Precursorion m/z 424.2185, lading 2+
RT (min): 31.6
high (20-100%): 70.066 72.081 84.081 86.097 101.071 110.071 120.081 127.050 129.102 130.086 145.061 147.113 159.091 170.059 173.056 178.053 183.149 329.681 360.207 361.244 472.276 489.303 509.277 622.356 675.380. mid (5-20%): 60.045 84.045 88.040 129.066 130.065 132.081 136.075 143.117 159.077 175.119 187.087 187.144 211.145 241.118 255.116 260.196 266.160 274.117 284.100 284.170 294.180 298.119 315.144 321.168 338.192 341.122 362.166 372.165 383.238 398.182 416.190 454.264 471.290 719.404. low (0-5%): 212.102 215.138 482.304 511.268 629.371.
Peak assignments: immonium Q-NH3 at 84.05; immonium K-NH3 at 84.08; immonium L/I at 86.10; immonium D at 88.04; immonium Q at 101.07; y(1)-H2O at 129.10; y(1)-NH3 at 130.09; a(2) at 145.06; y(1) at 147.11; immonium W at 159.09; b(2) at 173.06; int. TL-CO at 187.14; int. TL at 215.14; y(2) at 260.20; int. WQ at 315.14; y(5)-NH3^2 at 329.68; y(5)^2 at 338.19; b(3)-H2O at 341.12; y(3) at 361.24; int. WQT-H2O at 398.18; int. WQT at 416.19; y(4)-H2O at 471.29; y(4)-NH3 at 472.28; y(4) at 489.30; y(5) at 675.38
Proposed sequence: GDWQTLK
Certainty: 99%
Modified residues: none | Calculated monoisotopic mass: 846.4236 Da | Bonds covered: 5 of 6 | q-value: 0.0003

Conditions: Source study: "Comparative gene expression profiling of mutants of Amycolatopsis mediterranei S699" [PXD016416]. Species of origin: Amycolatopsis mediterranei S699. Proteome profiling compares wild type Amycolatopsis mediterranei S699 with the mutant DCO#34, which produces 24-desmethylrifamycin B, at 42 h and 96 h of growth to study how rifamycin and its analog are made. A strain that does not produce the analog serves as negative control. Sample details: material: cells. Digestion enzyme: trypsin. Acquisition instrument: Q Exactive.